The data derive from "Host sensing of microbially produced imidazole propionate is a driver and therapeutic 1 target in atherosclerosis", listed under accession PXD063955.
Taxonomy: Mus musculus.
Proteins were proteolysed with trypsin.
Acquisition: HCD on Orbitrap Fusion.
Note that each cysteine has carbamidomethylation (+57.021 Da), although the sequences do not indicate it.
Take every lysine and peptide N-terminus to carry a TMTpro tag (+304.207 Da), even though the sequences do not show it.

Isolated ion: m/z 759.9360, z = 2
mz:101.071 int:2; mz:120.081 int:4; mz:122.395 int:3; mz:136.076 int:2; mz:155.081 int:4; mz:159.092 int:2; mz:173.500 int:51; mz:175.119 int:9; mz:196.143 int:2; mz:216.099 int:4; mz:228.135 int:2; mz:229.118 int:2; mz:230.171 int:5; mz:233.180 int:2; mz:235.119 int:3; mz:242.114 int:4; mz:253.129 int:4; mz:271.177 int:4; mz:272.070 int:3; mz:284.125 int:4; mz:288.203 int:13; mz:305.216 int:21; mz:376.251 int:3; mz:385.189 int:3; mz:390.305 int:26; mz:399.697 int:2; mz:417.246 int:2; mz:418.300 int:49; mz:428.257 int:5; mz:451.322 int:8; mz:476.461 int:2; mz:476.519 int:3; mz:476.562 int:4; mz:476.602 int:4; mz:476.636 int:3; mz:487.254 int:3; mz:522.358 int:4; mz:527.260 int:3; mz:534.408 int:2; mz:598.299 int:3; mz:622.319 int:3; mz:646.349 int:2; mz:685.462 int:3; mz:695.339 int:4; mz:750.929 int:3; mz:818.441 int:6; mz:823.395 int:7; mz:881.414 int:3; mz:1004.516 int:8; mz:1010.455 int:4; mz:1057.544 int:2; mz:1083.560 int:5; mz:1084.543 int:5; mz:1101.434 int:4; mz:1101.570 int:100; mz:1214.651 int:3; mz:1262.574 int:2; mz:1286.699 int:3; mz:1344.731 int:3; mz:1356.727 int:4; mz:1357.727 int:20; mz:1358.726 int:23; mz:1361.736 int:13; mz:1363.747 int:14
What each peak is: 175.119: y1, 288.203: y2, 417.246: y3, 646.349: y6, 818.441: y8, 1004.516: y9, 1101.570: y10, 418.300: b1, 271.177: y2-NH3, 487.254: y4-NH3, 1083.560: y10-H2O, 1084.543: y10-NH3, 390.305: a1, 750.929: p-H2O²⁺, 385.189: int PWT, 527.260: int PWTAA, 598.299: int PWTAAA, 159.092: imm W, 305.216: cleaved tag
Potential peptides: {"IPWTAAASELR": 0.99}
Molecular formula: C63[13C]7H112N16[15N]2O19; Theoretical neutral mass: 1517.8527 Da; Backbone bonds with an ion: 7 of 10; Protein's organism: Mus musculus; Precursor neutral mass: 1517.857 Da; Order not shown by the fragments: T4-A5, A6-S8